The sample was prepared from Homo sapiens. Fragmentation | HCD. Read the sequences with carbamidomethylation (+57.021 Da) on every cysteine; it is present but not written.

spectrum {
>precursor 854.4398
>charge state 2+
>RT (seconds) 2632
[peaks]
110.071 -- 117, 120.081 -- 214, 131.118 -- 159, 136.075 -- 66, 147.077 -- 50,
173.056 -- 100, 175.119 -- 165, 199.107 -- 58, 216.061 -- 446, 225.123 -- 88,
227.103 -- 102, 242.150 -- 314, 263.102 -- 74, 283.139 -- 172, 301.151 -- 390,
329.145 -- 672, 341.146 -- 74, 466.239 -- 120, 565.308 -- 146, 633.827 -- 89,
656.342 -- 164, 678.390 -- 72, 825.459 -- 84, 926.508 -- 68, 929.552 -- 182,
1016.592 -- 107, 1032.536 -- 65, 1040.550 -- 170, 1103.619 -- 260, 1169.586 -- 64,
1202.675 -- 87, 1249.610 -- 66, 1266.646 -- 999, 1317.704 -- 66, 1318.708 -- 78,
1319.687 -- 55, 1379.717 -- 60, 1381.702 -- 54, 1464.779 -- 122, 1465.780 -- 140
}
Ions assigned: {"y1": 175.119, "y4": 466.239, "y5": 565.308, "y6": 678.390, "y7": 825.459, "y8": 926.508, "y9": 1040.550, "y10": 1169.586, "y11": 1266.646, "y11 2+": 633.827, "y12": 1379.717, "b2": 216.061, "b3": 329.145, "y11-NH3": 1249.610, "a3": 301.151, "internal-PE-CO": 199.107, "internal-PE": 227.103, "internal-PEN": 341.146, "immonium F": 120.081, "immonium Y": 136.075}
Candidate: (+43.01)-DGLLPENTFIVGYAR
ID confidence: 99%
Next best: none
Elemental formula: C77H118N20O24 | Monoisotopic mass: 1706.8628 Da | Precursor mass error: +1.3 ppm | Organism: Homo sapiens | Measured neutral mass: 1706.865 Da